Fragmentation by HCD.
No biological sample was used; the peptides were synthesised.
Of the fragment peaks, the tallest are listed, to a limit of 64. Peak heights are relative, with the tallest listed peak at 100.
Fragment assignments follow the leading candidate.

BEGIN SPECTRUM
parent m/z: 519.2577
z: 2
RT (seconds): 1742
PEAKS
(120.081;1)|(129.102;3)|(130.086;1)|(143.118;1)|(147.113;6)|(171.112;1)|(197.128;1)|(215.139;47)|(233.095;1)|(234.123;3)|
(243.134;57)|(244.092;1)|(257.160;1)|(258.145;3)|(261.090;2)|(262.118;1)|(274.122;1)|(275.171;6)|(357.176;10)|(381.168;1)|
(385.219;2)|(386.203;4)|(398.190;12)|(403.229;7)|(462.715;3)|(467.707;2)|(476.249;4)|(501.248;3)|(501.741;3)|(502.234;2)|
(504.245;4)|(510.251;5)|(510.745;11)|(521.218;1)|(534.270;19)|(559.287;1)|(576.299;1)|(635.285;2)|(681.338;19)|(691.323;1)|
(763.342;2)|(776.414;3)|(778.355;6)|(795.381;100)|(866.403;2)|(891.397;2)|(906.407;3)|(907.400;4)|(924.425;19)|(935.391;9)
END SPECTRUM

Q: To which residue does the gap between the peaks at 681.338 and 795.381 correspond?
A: The separation is 114.043, consistent with asparagine (N) at residue mass 114.043.

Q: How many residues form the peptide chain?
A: Length: 8 residues.

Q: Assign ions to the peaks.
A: 147.113 y1, 275.171 y2, 403.229 y3, 534.270 y4, 681.338 y5, 795.381 y6, 398.190 y6^2, 924.425 y7, 462.715 y7^2, 243.134 b2, 357.176 b3, 504.245 b4, 635.285 b5, 763.342 b6, 891.397 b7, 129.102 y1-H2O, 130.086 y1-NH3, 257.160 y2-H2O, 258.145 y2-NH3, 385.219 y3-H2O, 386.203 y3-NH3, 778.355 y6-NH3, 906.407 y7-H2O, 907.400 y7-NH3, 215.139 a2, 476.249 a4, 510.251 precursor-H2O^2, 510.745 precursor-NH3^2, 234.123 internal NF-CO, 244.092 internal EN, 262.118 internal NF, 521.218 internal NFMQ, 120.081 immonium F

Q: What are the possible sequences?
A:
- LENFMQQK, probability 0.99

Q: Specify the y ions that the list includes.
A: y1, y2, y3, y4, y5, y6 and y7.

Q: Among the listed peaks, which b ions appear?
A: b2, b3, b4, b5, b6 and b7.

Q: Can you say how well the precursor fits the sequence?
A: The m/z should be 519.2579 in theory, so the error is -0.3 ppm.